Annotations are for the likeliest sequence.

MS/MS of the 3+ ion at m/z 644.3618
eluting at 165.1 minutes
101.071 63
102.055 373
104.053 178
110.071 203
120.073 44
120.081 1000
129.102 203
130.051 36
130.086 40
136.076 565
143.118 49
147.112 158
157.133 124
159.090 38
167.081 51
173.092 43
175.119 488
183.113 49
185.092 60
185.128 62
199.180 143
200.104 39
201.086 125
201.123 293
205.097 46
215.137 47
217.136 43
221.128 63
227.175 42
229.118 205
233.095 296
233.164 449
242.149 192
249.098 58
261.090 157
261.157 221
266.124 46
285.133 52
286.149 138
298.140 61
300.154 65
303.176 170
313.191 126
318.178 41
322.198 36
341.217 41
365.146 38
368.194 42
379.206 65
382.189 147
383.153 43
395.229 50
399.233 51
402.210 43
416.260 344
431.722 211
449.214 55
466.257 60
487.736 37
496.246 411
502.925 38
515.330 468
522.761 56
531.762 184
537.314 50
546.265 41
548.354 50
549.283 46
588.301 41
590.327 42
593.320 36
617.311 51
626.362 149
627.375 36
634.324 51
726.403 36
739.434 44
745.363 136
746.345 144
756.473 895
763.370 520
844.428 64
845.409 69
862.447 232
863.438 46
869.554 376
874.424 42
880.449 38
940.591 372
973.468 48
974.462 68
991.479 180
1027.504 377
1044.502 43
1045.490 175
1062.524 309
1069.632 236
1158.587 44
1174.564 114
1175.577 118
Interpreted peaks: a1 = 101.07, imm E = 102.06, imm H = 110.07, internal AI-28 = 157.13, internal SP-18 = 167.08, internal AE-28 = 173.09, y1 = 175.12, internal LS-18 = 183.11, internal SP = 185.09, internal AI = 185.13, internal IL-28 = 199.18, internal AE = 201.09, internal LS = 201.12, internal IL = 227.18, internal EV = 229.12, internal LQ = 242.15, b2-17 = 249.10, b2 = 266.12, y2-17 = 286.15, internal PAE = 298.14, internal AEV = 300.15, y2 = 303.18, y5^2 = 322.20, internal LQV = 341.22, b3 = 379.21, b7^2 = 382.19, y3-17 = 399.23, y3 = 416.26, b8^2 = 431.72, b4-17 = 449.21, b9-17^2 = 487.74, b9^2 = 496.25, y4 = 515.33, b10-18^2 = 522.76, b10^2 = 531.76, b5-17 = 546.27, b11^2 = 588.30, b6-17 = 617.31, y5-17 = 626.36, b6 = 634.32, y6-17 = 739.43, b7-18 = 745.36, b7-17 = 746.35, y6 = 756.47, b7 = 763.37, b8-18 = 844.43, b8-17 = 845.41, b8 = 862.45, y7 = 869.55, y8 = 940.59, b9-18 = 973.47, b9-17 = 974.46, b9 = 991.48, b10-18 = 1044.50, b10-17 = 1045.49, b10 = 1062.52, y9 = 1069.63, b11-17 = 1158.59
Best candidate: QHLSPAEVEAILQVIQR, probability 99%
Formula: C85H143N25O26
Precursor mass error: -0.0 ppm
Intensity explained: 64%
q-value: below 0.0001
Protein: Rab effector Noc2 (RPH3AL, Q9UNE2)
Protein positions: 45-61
Species: Homo sapiens
Residues the ladder does not order: Q1-H2, S4-A6

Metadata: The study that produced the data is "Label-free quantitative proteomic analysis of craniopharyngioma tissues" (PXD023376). Sample organism: Homo sapiens. Recorded for this sample: material: tumor tissue; clinical group: adamantinomatous craniopharyngioma. Protease: trypsin. The spectra come from Q Exactive Plus, and fragmentation was by HCD.